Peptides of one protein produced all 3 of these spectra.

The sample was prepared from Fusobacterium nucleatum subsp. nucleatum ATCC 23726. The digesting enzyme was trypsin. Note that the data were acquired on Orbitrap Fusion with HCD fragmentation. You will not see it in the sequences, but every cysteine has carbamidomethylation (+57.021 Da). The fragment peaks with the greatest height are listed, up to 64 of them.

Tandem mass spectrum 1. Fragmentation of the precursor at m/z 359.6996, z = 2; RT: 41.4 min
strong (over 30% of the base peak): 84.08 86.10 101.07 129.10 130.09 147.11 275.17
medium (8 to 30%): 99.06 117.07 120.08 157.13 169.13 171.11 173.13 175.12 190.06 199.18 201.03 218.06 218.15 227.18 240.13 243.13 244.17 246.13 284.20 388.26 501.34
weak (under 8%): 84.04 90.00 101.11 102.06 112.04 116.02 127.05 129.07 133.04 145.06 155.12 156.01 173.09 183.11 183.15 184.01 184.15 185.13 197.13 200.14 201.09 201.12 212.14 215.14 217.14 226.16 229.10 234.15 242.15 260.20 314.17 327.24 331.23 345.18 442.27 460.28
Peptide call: GCLLGAK (0.99)
What each peak is: 147.11 (y1+), 218.15 (y2+), 275.17 (y3+), 388.26 (y4+), 501.34 (y5+), 218.06 (b2+), 129.10 (y1-H2O+), 130.09 (y1-NH3+), 200.14 (y2-H2O+), 201.12 (y2-NH3+), 190.06 (a2+), 101.07 (int GA-CO), 129.07 (int GA), 171.11 (int LG), 199.18 (int LL-CO), 227.18 (int LL), 242.15 (int LGA), 284.20 (int LLG), 84.08 (imm(K-NH3)), 86.10 (imm(L/I)), 101.11 (imm(K)), 133.04 (imm(C(cam)))

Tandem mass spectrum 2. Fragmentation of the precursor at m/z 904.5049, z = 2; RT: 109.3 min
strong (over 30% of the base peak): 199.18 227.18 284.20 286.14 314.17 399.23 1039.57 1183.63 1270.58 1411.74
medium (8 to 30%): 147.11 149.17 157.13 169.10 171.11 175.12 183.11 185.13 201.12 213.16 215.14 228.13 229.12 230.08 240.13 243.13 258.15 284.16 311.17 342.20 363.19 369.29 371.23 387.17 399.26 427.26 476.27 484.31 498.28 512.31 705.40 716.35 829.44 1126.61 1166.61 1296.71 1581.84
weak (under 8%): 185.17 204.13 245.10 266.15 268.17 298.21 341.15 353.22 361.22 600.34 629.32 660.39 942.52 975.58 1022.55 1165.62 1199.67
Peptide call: ILGIDIGSPLLSMHSVR (0.90)
What each peak is: 175.12 (y1+), 361.22 (y3+), 498.28 (y4+), 629.32 (y5+), 716.35 (y6+), 829.44 (y7+), 942.52 (y8+), 1039.57 (y9+), 1126.61 (y10+), 1183.63 (y11+), 1296.71 (y12+), 1411.74 (y13+), 1581.84 (y15+), 227.18 (b2+), 284.20 (b3+), 512.31 (b5+), 1022.55 (y9-NH3+), 1165.62 (y11-H2O+), 1166.61 (y11-NH3+), 199.18 (a2+), 484.31 (a5+), 171.11 (int LG), 183.11 (int LS-H2O), 201.12 (int LS), 229.12 (int ID), 240.13 (int IGS-H2O), 258.15 (int IGS), 286.14 (int GID), 342.20 (int IDI), 399.23 (int LGID)

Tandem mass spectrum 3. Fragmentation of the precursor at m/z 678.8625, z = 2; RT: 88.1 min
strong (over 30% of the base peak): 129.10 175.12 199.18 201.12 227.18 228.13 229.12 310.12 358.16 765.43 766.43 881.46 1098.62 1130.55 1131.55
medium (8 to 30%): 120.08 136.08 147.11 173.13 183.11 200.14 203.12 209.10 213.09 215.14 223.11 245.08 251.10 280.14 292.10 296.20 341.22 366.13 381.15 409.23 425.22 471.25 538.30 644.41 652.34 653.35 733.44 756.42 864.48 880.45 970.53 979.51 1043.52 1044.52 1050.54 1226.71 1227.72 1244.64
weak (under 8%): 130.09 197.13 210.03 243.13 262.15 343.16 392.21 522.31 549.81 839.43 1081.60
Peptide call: ILSYDLNLYSR (0.99)
What each peak is: 175.12 (y1+), 262.15 (y2+), 425.22 (y3+), 538.30 (y4+), 652.34 (y5+), 765.43 (y6+), 880.45 (y7+), 1043.52 (y8+), 1130.55 (y9+), 227.18 (b2+), 296.20 (b3-H2O+), 199.18 (a2+), 341.22 (int LNL), 343.16 (int DLN), 366.13 (int SYD), 136.08 (imm(Y))
Likely interfering peptide: IDEIINIKPEIDRVEIK/3 at m/z 679.73, with 147.11 (y1+), 229.12 (b2+), 358.16 (b3+), 471.25 (b4+), 644.41 (y5+), 1098.62 (y9+), 1226.71 (y10+)

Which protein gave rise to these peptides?
M18 family aminopeptidase (HMPREF0397_1392, D5RDV7).

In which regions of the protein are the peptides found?
ILSYDLNLYSR (206-216), GCLLGAK (219-225), ILGIDIGSPLLSMHSVR (392-408).

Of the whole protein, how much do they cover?
Covered: 35 of 429 residues = 8%.